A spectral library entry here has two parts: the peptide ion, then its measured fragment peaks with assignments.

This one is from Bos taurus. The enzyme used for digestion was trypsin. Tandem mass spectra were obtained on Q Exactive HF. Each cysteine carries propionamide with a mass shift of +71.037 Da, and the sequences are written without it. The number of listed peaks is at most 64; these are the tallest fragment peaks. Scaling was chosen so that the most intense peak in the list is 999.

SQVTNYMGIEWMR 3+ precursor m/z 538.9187
• 115.09|27
• 119.05|56
• 120.08|185
• 129.10|45
• 130.09|30
• 136.08|999 "Y immonium"
• 141.10|26
• 143.08|60
• 143.12|61
• 147.11|81
• 159.09|34 "W immonium"
• 169.10|83
• 175.12|108 "y1"
• 187.14|25
• 191.12|52
• 197.13|57
• 201.12|25 "int VT"
• 212.14|102
• 216.10|126 "b2"
• 219.11|49
• 226.12|25
• 242.15|49
• 246.18|36
• 271.14|53
• 284.14|26
• 298.14|71 "b3-NH3"
• 313.15|58
• 315.17|39 "b3"
• 319.67|40
• 323.17|232
• 379.16|31 "int TNY"
• 385.18|24
• 389.22|121
• 393.25|28
• 400.18|33
• 413.22|23
• 491.26|65
• 492.23|96 "y3"
• 494.30|67
• 512.24|23 "b5-H2O"
• 522.23|32
• 541.28|120
• 542.27|30
• 558.25|37
• 601.39|25
• 620.30|63
• 621.28|168 "y4"
• 643.34|49
• 671.33|65
• 676.30|34 "b6-NH3"
• 680.38|44
• 693.32|87 "b6"
• 698.87|26
• 734.37|36 "y5"
• 777.43|194
• 781.38|34
• 791.39|312 "y6"
• 799.40|55
• 813.41|38
• 888.46|38
• 906.47|43
• 912.47|30
• 922.43|53 "y7"
• 1074.56|46
Probability correct: 99%

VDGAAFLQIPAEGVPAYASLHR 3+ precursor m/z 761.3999
• 157.13|62
• 169.10|138
• 173.09|63
• 175.12|179 "y1"
• 183.08|73
• 187.07|55
• 201.09|258
• 226.12|57
• 242.15|107
• 243.13|63
• 244.09|68 "int DGA"
• 249.16|107
• 258.11|55 "int AEG"
• 262.15|56
• 272.12|275 "b3"
• 298.14|86 "int PAE"
• 303.56|111
• 304.16|90
• 315.13|98 "int DGAA"
• 323.17|80
• 343.16|75 "b4"
• 355.16|145 "int PAEG"
• 383.15|78
• 385.21|60
• 389.22|103 "int FLQ"
• 426.23|118
• 454.19|59
• 457.74|190 "y8++"
• 472.20|55
• 512.29|123 "y4"
• 533.30|59
• 533.81|91
• 549.28|139
• 583.33|141 "y5"
• 645.34|210
• 674.34|105 "b7"
• 677.39|77
• 684.35|153 "y13++"
• 735.38|61
• 740.90|70 "y14++"
• 742.37|68
• 746.39|137 "y6"
• 783.92|73
• 802.40|73 "b8"
• 803.40|76
• 816.93|105
• 854.41|60
• 855.46|76
• 879.43|67
• 887.48|61
• 906.49|123
• 914.48|999 "y8"
• 916.47|175
• 937.46|87
• 938.47|95
• 939.71|116
• 1037.53|115
• 1065.61|269
• 1066.60|408
• 1067.59|141
• 1070.55|87 "y10"
• 1238.68|132
• 1367.71|336 "y13"
• 1369.67|68
Probability correct: 99%

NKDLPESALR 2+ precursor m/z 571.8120
• 84.08|305 "K-NH3 immonium"
• 86.10|159 "L/I immonium"
• 87.06|46 "a1"
• 100.05|33
• 101.07|46
• 102.06|46 "E immonium"
• 107.56|29
• 110.07|48
• 129.10|559
• 132.08|29
• 136.08|147
• 143.12|105
• 147.11|76
• 171.11|140
• 175.12|139 "y1"
• 184.11|89
• 198.12|89
• 199.11|41
• 205.84|28
• 209.09|280
• 212.97|57
• 225.13|69 "b2-H2O"
• 226.12|295 "b2-NH3"
• 233.13|45
• 243.15|193 "b2"
• 244.17|34
• 247.56|30
• 254.11|101
• 261.12|30
• 272.12|41
• 273.16|83
• 275.12|34
• 288.20|61 "y2"
• 303.57|33
• 323.13|92
• 336.69|33 "y6++"
• 340.16|76 "b3-H2O"
• 341.15|91 "b3-NH3"
• 356.23|35
• 358.17|293 "b3"
• 367.20|29
• 369.14|43
• 385.21|67
• 406.18|48
• 408.16|36
• 424.18|34
• 443.26|39 "a4"
• 446.27|100 "y4"
• 454.23|57 "b4-NH3"
• 471.26|203 "b4"
• 473.24|32
• 506.27|39 "y9-NH3++"
• 507.22|68
• 514.79|109 "y9++"
• 519.78|266
• 554.29|76
• 563.30|155 "prec-NH3++"
• 575.31|29 "y5"
• 586.31|52
• 672.37|999 "y6"
• 747.37|41
• 785.45|432 "y7"
• 900.48|599 "y8"
• 1043.49|45
Probability correct: 99%

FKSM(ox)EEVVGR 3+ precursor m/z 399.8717
• 84.04|157 "E-H2O immonium"
• 84.08|250 "K-NH3 immonium"
• 86.10|475
• 102.06|388 "E immonium"
• 104.05|179 "M immonium"
• 110.07|66
• 120.08|823 "F immonium"
• 129.10|592
• 130.09|58
• 147.08|46
• 147.11|55
• 154.05|88
• 158.09|115 "y1-NH3"
• 175.12|260 "y1"
• 185.16|244
• 201.12|61
• 209.63|45
• 212.97|73
• 213.09|118
• 213.16|67
• 215.11|96 "y2-NH3"
• 215.14|55
• 219.15|56
• 226.12|54
• 232.14|439 "y2"
• 235.08|120 "int SM(ox)"
• 252.11|142
• 261.16|96
• 272.64|87
• 276.17|60 "b2"
• 284.12|48
• 295.65|45
• 309.13|107
• 314.18|48 "y3-NH3"
• 320.14|58 "b5++"
• 331.21|999 "y3"
• 332.21|105
• 338.67|66
• 352.66|56
• 364.12|86 "int SM(ox)E"
• 372.53|52
• 378.53|46
• 380.20|62
• 384.67|61 "b6++"
• 391.17|73
• 408.20|333
• 430.28|524 "y4"
• 447.22|95
• 493.15|56
• 493.76|49 "y9-CH4SO++"
• 507.27|357
• 507.75|63
• 516.76|72 "y9-H2O++"
• 525.76|97 "y9++"
• 541.31|82 "y5-H2O"
• 544.27|323
• 552.27|217
• 553.26|86
• 559.32|112 "y5"
• 569.30|70
• 639.28|89 "b5"
• 652.34|73
• 668.37|89
• 768.32|111 "b6"
Probability correct: 90%